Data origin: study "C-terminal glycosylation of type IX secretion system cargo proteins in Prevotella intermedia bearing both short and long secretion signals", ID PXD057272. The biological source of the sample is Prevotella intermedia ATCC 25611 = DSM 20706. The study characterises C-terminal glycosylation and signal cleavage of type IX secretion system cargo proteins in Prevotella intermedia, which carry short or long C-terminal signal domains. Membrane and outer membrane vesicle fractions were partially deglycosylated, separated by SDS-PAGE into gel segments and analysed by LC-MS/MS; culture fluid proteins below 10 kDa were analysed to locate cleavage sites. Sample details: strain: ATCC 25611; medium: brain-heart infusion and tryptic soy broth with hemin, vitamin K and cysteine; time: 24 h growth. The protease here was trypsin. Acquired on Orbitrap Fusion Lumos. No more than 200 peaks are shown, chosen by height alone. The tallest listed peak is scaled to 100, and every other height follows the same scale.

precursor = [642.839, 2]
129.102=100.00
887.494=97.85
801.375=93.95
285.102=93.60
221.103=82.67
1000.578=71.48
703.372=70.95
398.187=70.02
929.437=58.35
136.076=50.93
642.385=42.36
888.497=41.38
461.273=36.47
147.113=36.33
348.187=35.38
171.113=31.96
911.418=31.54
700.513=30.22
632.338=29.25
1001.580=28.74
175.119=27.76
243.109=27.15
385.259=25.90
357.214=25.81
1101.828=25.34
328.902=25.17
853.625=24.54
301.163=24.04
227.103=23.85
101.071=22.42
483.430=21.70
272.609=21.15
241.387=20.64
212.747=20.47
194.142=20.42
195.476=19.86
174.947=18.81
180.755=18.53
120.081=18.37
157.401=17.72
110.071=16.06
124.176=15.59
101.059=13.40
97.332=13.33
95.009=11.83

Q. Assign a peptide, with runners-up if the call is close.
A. M(+15.99)HIAIAGNIGSGK (confidence 99%)

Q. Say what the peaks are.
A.
ion	m/z
immonium H	110.071
y1-H2O	129.102
y1	147.113
b2-CH4SO	221.103
internal AGN	243.109
b2	285.102
y4	348.187
b3	398.187
y5	461.273
y7	632.338
y8	703.372
y10	887.494
y10+i	888.497
y11	1000.578
y11+i	1001.580

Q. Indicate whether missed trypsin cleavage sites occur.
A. None were missed.

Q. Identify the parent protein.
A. Deoxynucleoside kinase (CTM46_10865, A0A2D3LNC2), residues 1 to 13; it is shared, with other genes numbering 2.

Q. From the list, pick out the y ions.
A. y1, y4, y5, y7, y8, y10 and y11.